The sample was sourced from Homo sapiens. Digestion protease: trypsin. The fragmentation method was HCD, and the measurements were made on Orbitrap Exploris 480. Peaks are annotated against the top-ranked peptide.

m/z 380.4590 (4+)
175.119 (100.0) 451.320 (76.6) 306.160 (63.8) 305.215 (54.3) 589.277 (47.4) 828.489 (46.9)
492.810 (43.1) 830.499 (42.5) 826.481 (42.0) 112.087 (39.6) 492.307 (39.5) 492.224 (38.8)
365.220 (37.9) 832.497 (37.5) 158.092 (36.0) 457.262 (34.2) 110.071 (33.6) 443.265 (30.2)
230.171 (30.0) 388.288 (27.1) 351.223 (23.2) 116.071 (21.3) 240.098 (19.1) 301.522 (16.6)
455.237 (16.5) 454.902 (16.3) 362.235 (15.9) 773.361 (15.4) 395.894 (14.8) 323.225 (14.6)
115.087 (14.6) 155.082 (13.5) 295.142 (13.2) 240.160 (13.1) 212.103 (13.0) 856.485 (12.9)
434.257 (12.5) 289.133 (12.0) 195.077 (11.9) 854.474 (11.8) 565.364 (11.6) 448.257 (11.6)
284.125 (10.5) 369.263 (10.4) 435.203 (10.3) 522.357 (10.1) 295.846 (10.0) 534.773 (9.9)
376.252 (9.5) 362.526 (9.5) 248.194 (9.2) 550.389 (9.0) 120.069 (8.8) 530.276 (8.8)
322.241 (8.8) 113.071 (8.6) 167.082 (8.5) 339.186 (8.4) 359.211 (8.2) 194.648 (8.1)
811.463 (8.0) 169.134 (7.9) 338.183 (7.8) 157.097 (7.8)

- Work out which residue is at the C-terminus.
  That is arginine (R).

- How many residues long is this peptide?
  It contains 10 residues.

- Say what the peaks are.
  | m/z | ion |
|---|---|
| 175.119 | y1 |
| 306.160 | y2 |
| 305.215 | tag ion |
| 589.277 | y5 |
| 826.481 | b4-NH3 |
| 112.087 | R-NH3 immonium |
| 492.224 | y4 |
| 365.220 | b3-NH3++ |
| 158.092 | y1-NH3 |
| 457.262 | b5-NH3++ |
| 773.361 | y7 |
| 295.142 | y5++ |
| 434.257 | b1 |
| 289.133 | y2-NH3 |
| 284.125 | internal-PGE |
| 435.203 | y3 |
| 534.773 | y9-NH3++ |
| 362.526 | y9+++ |

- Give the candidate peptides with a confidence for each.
  [TMTpro]-ERRPSPGEMR (99%)

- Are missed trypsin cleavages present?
  The sequence shows 1: after R2.